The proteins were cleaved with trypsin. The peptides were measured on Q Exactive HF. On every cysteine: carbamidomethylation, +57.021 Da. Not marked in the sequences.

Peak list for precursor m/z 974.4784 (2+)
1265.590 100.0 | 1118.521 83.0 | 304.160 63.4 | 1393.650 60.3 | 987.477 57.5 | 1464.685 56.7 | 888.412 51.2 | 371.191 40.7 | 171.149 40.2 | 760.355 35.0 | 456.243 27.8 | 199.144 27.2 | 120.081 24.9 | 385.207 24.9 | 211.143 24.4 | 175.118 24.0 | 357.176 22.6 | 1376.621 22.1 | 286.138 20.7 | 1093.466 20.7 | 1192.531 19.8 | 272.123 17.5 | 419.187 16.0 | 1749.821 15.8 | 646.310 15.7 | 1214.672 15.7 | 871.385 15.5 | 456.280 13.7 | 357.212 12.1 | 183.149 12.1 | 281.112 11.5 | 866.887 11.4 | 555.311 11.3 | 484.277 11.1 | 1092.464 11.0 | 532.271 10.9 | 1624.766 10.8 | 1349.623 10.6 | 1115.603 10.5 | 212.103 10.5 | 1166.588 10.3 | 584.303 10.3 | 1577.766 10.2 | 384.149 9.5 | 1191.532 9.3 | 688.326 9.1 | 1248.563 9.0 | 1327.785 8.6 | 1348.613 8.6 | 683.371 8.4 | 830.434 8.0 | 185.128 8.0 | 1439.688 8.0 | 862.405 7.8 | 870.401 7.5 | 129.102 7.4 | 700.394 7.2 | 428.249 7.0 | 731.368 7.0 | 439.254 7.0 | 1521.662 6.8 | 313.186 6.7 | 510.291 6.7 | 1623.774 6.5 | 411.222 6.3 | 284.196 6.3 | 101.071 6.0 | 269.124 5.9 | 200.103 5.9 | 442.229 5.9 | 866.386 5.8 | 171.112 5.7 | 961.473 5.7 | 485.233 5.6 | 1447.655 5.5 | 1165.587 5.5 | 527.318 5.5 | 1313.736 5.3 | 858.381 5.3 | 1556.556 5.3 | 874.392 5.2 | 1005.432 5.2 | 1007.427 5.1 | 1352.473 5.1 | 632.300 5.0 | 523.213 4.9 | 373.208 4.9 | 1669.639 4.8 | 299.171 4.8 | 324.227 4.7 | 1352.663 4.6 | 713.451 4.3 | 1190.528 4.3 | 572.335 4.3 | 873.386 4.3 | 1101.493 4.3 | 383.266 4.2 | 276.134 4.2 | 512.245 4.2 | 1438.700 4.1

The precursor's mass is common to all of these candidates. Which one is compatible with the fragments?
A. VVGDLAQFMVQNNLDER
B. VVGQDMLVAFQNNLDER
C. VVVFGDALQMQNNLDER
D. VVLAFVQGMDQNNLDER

VVGDLAQFMVQNNLDER, choice A. Matching the b and y ions to the spectrum gives 21 for A, 9 for B, 9 for C and 10 for D.

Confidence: 0.90
Labelled peaks: 1265.59 is y10+; 1118.52 is y9+; 304.16 is y2+; 1393.65 is y11+; 987.48 is y8+; 1464.69 is y12+; 888.41 is y7+; 371.19 is b4+; 171.15 is a2+; 760.36 is y6+; 199.14 is b2+; 120.08 is imm(F); 385.21 is int(VGDL); 175.12 is y1+; 357.18 is int(GDLA); 1376.62 is y11-NH3+; 286.14 is int(GDL); 272.12 is int(VGD); 419.19 is y3+; 1749.82 is y15+; 646.31 is y5+; 871.39 is y7-NH3+; 456.28 is a5+; 555.31 is b6+; 484.28 is b5+; 532.27 is y4+; 1577.77 is y13+; 688.33 is y11-H2O++; 1248.56 is y10-NH3+; 683.37 is b7+; 830.43 is b8+; 185.13 is int(LA); 870.40 is y7-H2O+; 313.19 is int(LAQ); 101.07 is imm(Q); 200.10 is int(AQ); 961.47 is b9+; 1447.66 is y12-NH3+; 527.32 is a6+; 1101.49 is y9-NH3+; 276.13 is int(QF)